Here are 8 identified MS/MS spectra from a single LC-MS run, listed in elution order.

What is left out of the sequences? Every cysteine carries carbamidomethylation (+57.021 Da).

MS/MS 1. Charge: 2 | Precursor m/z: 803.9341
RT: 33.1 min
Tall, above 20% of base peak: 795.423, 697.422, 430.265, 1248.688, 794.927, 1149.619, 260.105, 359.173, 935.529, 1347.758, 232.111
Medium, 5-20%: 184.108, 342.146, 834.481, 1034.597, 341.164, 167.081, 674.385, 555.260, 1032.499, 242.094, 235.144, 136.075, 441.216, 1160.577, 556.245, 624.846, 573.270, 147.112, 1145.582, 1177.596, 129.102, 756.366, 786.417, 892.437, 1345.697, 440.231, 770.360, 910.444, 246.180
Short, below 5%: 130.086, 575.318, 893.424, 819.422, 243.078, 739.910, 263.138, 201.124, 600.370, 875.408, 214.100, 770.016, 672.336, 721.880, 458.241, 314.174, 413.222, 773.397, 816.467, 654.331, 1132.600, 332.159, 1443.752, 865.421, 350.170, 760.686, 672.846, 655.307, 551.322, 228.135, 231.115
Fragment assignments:
y1 +K: 147.11
y2 +V: 246.18
y4 +PS: 430.27
y6 +GL: 600.37
y7 +P: 697.42
y8 +H: 834.48
y9 +T: 935.53
y10 +V: 1034.60
y11 +D: 1149.62
y11++: 575.32
y12 +V: 1248.69
y12++: 624.85
y13 +V: 1347.76
y13++: 674.39
y14++ +M: 739.91
b2 +QM: 260.11
b3 +V: 359.17
b4 +V: 458.24
b5 +D: 573.27
b6 +V: 672.34
b8 +TH: 910.44
b11 +PGL: 1177.60
y1-H2O: 129.10
y1-NH3: 130.09
y8-H2O: 816.47
y11-NH3: 1132.60
b2-H2O: 242.09
b2-NH3: 243.08
b3-H2O: 341.16
b3-NH3: 342.15
b4-H2O: 440.23
b4-NH3: 441.22
b5-H2O: 555.26
b5-NH3: 556.25
b6-H2O: 654.33
b6-NH3: 655.31
b7-NH3: 756.37
b8-H2O: 892.44
b8-NH3: 893.42
b11-NH3: 1160.58
b14-H2O++: 721.88
a2: 232.11
precursor-H2O++: 794.93
precursor-NH3++: 795.42
int. VT: 201.12
int. MV: 231.12
Candidate sequences:
- QMVVDVTHPGLPSVK - 0.99
Modified residues: none
Matched intensity: 84%
Species: Nezara viridula
Neutral mass: 1605.854 Da
Stretches of unproven order: G10-L11, P12-S13

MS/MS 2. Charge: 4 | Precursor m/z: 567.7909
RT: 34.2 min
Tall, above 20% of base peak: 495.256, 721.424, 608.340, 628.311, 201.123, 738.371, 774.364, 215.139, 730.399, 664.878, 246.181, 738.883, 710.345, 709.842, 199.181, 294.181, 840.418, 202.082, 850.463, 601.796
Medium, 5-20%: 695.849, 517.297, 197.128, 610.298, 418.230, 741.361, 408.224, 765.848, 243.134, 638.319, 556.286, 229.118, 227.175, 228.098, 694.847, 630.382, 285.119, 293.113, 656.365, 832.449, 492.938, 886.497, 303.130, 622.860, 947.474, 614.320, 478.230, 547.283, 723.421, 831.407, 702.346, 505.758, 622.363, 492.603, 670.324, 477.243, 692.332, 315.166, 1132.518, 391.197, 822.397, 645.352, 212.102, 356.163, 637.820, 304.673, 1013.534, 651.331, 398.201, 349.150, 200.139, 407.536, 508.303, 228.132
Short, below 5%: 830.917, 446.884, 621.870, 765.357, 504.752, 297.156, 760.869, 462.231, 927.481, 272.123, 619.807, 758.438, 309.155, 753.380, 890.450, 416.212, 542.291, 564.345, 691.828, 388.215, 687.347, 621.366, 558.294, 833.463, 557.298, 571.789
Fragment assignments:
y2 +FK: 294.18
y3 +N: 408.22
y4 +S: 495.26
y5 +I: 608.34
y5++: 304.67
y6 +L: 721.42
y7 +E: 850.46
y8 +Y: 1013.53
b4: 303.13
b5 +I: 416.21
b8 +SIH: 753.38
b9 +H: 890.45
b10 +G: 947.47
b13++ +PPN: 628.31
b14++ +Y: 709.84
b15++ +E: 774.36
b16++ +L: 830.92
y3-NH3: 391.20
y4-H2O: 477.24
y4-NH3: 478.23
y7-H2O: 832.45
b3-H2O: 228.10
b4-H2O: 285.12
b5-H2O: 398.20
b13-NH3++: 619.81
b15-H2O++: 765.36
b15-NH3++: 765.85
b16-NH3++: 822.40
a5: 388.22
int. LI-CO: 199.18
int. IS: 201.12
int. SN: 202.08
int. PN: 212.10
int. EL-CO: 215.14
int. LI: 227.18
int. EL: 243.13
int. YE: 293.11
int. ISN-H2O: 297.16
int. PPN: 309.16
int. ISN: 315.17
int. SNF: 349.15
int. ISNF: 462.23
b14++ isotope: 710.35
Candidate sequences:
- GSTGISIHHGPPNYELISNFK - 0.99
Modified residues: none
Matched intensity: 58%
Species: Nezara viridula
Neutral mass: 2267.134 Da
Stretches of unproven order: G1-G4, S6-H8, P11-N13, F20-K21

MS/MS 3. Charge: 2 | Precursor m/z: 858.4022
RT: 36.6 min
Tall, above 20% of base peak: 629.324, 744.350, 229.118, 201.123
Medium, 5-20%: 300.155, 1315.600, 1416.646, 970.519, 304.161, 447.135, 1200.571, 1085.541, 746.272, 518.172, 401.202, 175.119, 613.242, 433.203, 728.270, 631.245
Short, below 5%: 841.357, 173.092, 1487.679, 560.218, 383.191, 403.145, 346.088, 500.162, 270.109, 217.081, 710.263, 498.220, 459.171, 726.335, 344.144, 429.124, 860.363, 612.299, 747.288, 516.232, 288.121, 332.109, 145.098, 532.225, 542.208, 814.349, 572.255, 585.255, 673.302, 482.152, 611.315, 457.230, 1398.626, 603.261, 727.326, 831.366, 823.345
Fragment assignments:
y1 +R: 175.12
y2 +E: 304.16
y3 +E: 433.20
y5 +PV: 629.32
y6 +D: 744.35
y8 +II: 970.52
y9 +D: 1085.54
y10 +D: 1200.57
y11 +D: 1315.60
y12 +T: 1416.65
y13 +A: 1487.68
b2 +DL: 229.12
b3 +A: 300.16
b4 +T: 401.20
b5 +D: 516.23
y5-H2O: 611.32
y5-NH3: 612.30
y6-H2O: 726.34
y6-NH3: 727.33
y12-H2O: 1398.63
b4-H2O: 383.19
b5-H2O: 498.22
b6-H2O: 613.24
b7-H2O: 728.27
b8-H2O: 841.36
a2: 201.12
int. AT-CO: 145.10
int. AT: 173.09
int. TD: 217.08
int. ATD-H2O: 270.11
int. ATD: 288.12
int. TDD: 332.11
int. DDI: 344.14
int. DDD: 346.09
int. ATDD: 403.15
int. TDDD: 447.14
int. DDII: 457.23
int. DDDI: 459.17
Candidate sequences:
- DLATDDDIIDPVEER - 0.99
Modified residues: none
Matched intensity: 88%
Species: Nezara viridula
Neutral mass: 1714.790 Da
Stretches of unproven order: D1-L2, P11-V12

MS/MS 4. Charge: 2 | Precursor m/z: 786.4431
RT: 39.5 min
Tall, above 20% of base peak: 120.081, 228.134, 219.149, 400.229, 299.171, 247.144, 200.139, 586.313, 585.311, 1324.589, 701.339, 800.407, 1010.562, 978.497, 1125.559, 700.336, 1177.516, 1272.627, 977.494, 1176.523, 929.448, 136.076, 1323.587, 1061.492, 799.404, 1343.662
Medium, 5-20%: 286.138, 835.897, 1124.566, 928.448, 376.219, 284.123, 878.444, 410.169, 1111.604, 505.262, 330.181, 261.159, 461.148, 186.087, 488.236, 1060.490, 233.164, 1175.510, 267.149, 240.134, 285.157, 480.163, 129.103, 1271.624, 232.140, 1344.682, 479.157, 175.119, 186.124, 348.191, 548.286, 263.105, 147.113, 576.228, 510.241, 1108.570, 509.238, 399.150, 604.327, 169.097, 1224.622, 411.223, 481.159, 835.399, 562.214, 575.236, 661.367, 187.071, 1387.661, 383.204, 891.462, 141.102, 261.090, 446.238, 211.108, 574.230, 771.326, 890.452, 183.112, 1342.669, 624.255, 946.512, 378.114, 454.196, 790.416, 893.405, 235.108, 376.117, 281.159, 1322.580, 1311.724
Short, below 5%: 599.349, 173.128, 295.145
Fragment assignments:
y1 +K: 147.11
y6: 599.35
y10: 1010.56
y11 +T: 1111.60
b2 +LF: 261.16
b3 +S: 348.19
b13: 1311.72
y1-H2O: 129.10
y12-NH3++: 604.33
b3-H2O: 330.18
a2: 233.16
F immonium: 120.08
Candidate sequences:
- LFSITPVTNPVAANK - 0.90
Modified residues: none
Matched intensity: 14%
Species: Nezara viridula
Neutral mass: 1570.872 Da
Stretches of unproven order: L1-F2, P6-N9, P10-A13
Probable co-eluting peptide: ADVANVDPADYDYNAVLHTYK, charge 3, m/z 785.37; its peaks: b2 187.07, b3 286.14, y3 411.22, y5 661.37, y9 1108.57

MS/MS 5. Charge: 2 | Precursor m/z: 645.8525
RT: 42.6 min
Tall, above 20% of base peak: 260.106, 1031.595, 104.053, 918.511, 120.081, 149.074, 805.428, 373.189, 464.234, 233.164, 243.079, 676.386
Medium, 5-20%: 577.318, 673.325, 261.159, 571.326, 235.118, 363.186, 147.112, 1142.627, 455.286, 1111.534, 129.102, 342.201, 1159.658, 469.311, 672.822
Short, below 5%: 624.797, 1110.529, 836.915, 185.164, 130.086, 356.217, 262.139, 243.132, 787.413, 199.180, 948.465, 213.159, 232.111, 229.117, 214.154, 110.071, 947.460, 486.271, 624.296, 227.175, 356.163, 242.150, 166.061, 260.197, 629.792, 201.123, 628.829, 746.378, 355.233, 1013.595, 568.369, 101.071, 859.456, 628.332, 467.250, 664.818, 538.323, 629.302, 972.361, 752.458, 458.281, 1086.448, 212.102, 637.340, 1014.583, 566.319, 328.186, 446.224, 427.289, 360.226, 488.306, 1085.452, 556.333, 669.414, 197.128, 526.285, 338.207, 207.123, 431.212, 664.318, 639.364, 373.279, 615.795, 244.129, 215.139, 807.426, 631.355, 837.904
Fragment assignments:
y1 +K: 147.11
y2 +D: 262.14
y3 +T: 363.19
y4 +T: 464.23
y5 +I: 577.32
y6 +V: 676.39
y7 +E: 805.43
y8 +L: 918.51
y9 +L: 1031.60
y10 +Q: 1159.66
b2 +MQ: 260.11
b3 +L: 373.19
b4 +L: 486.27
y1-H2O: 129.10
y1-NH3: 130.09
y2-H2O: 244.13
y4-H2O: 446.22
y7-H2O: 787.41
y10-NH3: 1142.63
y10-H2O++: 571.33
b2-NH3: 243.08
b3-NH3: 356.16
a2: 232.11
a4: 458.28
precursor-NH3++: 637.34
int. VI-CO: 185.16
int. IT-H2O: 197.13
int. LL-CO: 199.18
int. EV-CO: 201.12
int. VI: 213.16
int. QL-CO: 214.15
int. IT: 215.14
int. LL: 227.18
int. EV: 229.12
int. QL: 242.15
int. LE: 243.13
int. LLE-H2O: 338.21
int. LEV: 342.20
int. QLL: 355.23
int. LLE: 356.22
int. ITTD: 431.21
int. LLEV: 455.29
Q immonium: 101.07
M immonium: 104.05
Candidate sequences:
- MQLLEVITTDK - 0.99
Modified residues: none
Matched intensity: 69%
Species: Nezara viridula
Neutral mass: 1289.690 Da
Stretches of unproven order: none
Probable co-eluting peptide: FLVLDPHYTENDDLIK, charge 3, m/z 644.66; its peaks: y2 260.20, b2 261.16, b3 360.23, y3 373.28, y4 488.31, y8 947.46, y9 1110.53

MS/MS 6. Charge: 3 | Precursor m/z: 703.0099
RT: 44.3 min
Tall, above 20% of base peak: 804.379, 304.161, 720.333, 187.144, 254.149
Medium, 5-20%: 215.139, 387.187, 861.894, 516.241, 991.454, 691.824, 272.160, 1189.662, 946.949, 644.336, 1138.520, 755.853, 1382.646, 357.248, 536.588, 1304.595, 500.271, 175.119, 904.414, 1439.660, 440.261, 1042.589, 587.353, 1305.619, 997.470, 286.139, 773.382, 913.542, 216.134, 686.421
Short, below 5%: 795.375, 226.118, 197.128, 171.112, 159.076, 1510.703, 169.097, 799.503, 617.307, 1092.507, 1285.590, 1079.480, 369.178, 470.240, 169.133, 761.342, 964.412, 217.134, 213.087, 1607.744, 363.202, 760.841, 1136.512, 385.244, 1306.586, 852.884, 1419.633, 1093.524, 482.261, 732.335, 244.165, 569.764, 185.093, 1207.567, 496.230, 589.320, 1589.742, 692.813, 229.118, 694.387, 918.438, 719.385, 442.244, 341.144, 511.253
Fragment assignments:
y1 +R: 175.12
y2 +E: 304.16
y4 +PD: 516.24
y5 +K: 644.34
y6 +E: 773.38
y7 +M: 904.41
y8 +S: 991.45
y8++: 496.23
y9 +F: 1138.52
y9++: 569.76
y10 +F: 1285.59
y11 +P: 1382.65
y11++: 691.82
y12 +G: 1439.66
y12++: 720.33
y13 +A: 1510.70
y13++: 755.85
y14 +P: 1607.74
y14++: 804.38
y15++ +D: 861.89
y16++ +L: 918.44
y17++ +G: 946.95
y18++ +T: 997.47
b2 +IT: 215.14
b3 +G: 272.16
b4 +L: 385.24
b5 +D: 500.27
y14-H2O: 1589.74
y14-H2O++: 795.38
y15-H2O++: 852.88
b2-H2O: 197.13
b3-H2O: 254.15
b5-H2O: 482.26
a2: 187.14
a3: 244.17
a4: 357.25
int. TG: 159.08
int. PA: 169.10
int. GL: 171.11
int. DP-CO: 185.09
int. DP: 213.09
int. PAG: 226.12
int. LD: 229.12
int. GLD: 286.14
int. DPAG: 341.14
int. TGLD: 387.19
int. PAGPF: 470.24
int. PAGPFF: 617.31
Candidate sequences:
- ITGLDPAGPFFSMEKPDER - 0.99
Modified residues: none
Matched intensity: 82%
Species: Nezara viridula
Neutral mass: 2106.008 Da
Stretches of unproven order: P16-D17

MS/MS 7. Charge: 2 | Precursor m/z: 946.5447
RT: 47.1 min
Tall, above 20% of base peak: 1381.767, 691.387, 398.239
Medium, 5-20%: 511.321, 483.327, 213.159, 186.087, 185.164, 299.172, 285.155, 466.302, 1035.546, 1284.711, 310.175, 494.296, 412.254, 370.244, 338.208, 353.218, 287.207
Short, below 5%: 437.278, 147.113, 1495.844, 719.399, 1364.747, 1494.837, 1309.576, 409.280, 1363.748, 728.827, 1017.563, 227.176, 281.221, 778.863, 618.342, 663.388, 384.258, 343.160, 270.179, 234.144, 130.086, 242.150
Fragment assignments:
y1 +K: 147.11
y2 +S: 234.14
y6: 618.34
y7 +T: 719.40
y10 +NAL: 1017.56
y13 +PAV: 1284.71
y14 +P: 1381.77
y14++: 691.39
y15 +I: 1494.84
b2 +LV: 213.16
b3 +G: 270.18
b4 +Q: 398.24
b5 +I: 511.32
y1-NH3: 130.09
y14-H2O: 1363.75
y14-NH3: 1364.75
b5-NH3: 494.30
a2: 185.16
a4: 370.24
a5: 483.33
int. GQ: 186.09
int. QI: 242.15
int. VGQ: 285.16
int. GQI: 299.17
y15 isotope: 1495.84
Candidate sequences:
- LVGQIPPAVNALTGVDLSK - 0.99
Modified residues: none
Matched intensity: 82%
Species: Nezara viridula
Neutral mass: 1891.075 Da
Stretches of unproven order: L1-V2, P7-V9, N10-L12, G14-L17

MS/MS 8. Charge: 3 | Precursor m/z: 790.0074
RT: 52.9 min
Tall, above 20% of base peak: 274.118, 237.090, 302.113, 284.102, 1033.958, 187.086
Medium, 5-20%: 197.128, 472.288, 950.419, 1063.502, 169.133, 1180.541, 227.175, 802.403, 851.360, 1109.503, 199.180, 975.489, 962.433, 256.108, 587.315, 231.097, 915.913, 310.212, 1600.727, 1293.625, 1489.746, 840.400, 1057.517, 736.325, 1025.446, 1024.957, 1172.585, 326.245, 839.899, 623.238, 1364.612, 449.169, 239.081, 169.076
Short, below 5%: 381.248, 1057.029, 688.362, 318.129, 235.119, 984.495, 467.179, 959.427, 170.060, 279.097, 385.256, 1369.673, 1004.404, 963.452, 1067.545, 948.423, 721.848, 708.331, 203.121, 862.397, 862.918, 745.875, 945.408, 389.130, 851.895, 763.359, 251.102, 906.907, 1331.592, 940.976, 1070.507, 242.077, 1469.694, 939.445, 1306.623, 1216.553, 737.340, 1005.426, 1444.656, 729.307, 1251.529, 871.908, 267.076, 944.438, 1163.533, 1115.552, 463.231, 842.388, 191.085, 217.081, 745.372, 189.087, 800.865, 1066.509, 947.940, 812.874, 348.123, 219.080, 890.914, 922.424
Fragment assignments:
y2 +SM: 237.09
y4 +TE: 467.18
y8: 1004.40
y10 +VL: 1216.55
y11 +D: 1331.59
y12 +L: 1444.66
y14++ +PH: 839.90
y16++ +DT: 947.94
y17++ +D: 1005.43
y18++ +G: 1033.96
b2 +DW: 302.11
b11: 1251.53
b12 +L: 1364.61
y2-H2O: 219.08
y3-H2O: 348.12
y4-H2O: 449.17
y18-H2O++: 1024.96
y18-NH3++: 1025.45
b2-H2O: 284.10
a2: 274.12
int. TES: 318.13
int. GDDT: 389.13
int. PHLD: 463.23
y14++ isotope: 840.40
Candidate sequences:
- DWGDDTPHLDVLKDYMTESM - 0.98
Modified residues: none
Matched intensity: 40%
Species: Nezara viridula
Neutral mass: 2367.000 Da
Stretches of unproven order: D1-W2, D5-T6, P7-H8, K13-M16, T17-E18, S19-M20

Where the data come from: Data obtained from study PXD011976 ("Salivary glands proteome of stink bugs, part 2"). The sample derives from Nezara viridula. The sample: material: salivary glands; sex and stage: mature female; extract: soluble protein extract, trypsin digest. Digested with trypsin. Instrument of acquisition: Q Exactive Plus.